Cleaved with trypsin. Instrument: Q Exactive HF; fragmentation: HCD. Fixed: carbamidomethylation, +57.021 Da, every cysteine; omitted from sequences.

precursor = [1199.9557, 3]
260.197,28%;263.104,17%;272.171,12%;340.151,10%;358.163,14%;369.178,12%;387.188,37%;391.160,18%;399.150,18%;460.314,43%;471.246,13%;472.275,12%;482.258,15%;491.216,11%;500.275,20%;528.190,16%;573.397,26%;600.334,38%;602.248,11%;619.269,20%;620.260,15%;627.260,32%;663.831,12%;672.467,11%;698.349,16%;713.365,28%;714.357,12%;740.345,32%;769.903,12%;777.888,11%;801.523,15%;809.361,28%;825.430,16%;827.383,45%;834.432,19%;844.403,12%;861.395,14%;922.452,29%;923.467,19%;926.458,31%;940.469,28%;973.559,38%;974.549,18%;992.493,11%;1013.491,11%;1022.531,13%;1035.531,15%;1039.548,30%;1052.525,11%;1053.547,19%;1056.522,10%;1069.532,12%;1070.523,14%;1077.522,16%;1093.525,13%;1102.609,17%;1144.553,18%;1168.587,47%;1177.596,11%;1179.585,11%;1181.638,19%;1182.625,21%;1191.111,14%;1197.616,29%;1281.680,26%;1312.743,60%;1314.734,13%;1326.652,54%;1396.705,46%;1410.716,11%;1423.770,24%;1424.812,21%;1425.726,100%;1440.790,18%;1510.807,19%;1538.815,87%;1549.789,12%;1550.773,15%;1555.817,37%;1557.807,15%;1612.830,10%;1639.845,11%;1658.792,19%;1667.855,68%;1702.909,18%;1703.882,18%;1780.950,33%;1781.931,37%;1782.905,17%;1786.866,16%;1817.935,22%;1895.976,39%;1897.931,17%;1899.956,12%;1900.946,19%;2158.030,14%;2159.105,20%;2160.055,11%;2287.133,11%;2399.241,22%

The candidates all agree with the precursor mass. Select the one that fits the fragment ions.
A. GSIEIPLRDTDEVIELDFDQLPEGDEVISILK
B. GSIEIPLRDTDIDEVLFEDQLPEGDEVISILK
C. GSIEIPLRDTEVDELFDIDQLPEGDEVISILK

Final answer: A, GSIEIPLRDTDEVIELDFDQLPEGDEVISILK.

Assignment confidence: almost certain, 99%
Ions assigned: 260.197: y2; 460.314: y4; 573.397: y5; 672.467: y6; 801.523: y7; 973.559: y9; 1102.609: y10; 600.334: y11(2+); 1312.743: y12; 1440.790: y13; 1555.817: y14; 1702.909: y15; 1817.935: y16; 1549.789: y27(2+); 387.188: b4; 500.275: b5; 1197.616: b11; 1326.652: b12; 663.831: b12(2+); 1425.726: b13; 713.365: b13(2+); 1538.815: b14; 769.903: b14(2+); 1667.855: b15; 834.432: b15(2+); 1780.950: b16; 1895.976: b17; 2158.030: b19; 2399.241: b21; 1181.638: y11-H2O; 1182.625: y11-NH3; 1423.770: y13-NH3; 369.178: b4-H2O; 482.258: b5-H2O; 1179.585: b11-H2O; 825.430: b15-H2O(2+); 1013.491: b18-NH3(2+); 1070.523: b19-H2O(2+); 1191.111: b21-H2O(2+); 472.275: a5; 1510.807: a14; 263.104: int. DF; 340.151: int. ELD-H2O; 358.163: int. ELD; 391.160: int. FDQ; 399.150: int. PEGD; 471.246: int. EVIE; 491.216: int. LDFD; 627.260: int. PEGDEV; 698.349: int. PLRDTD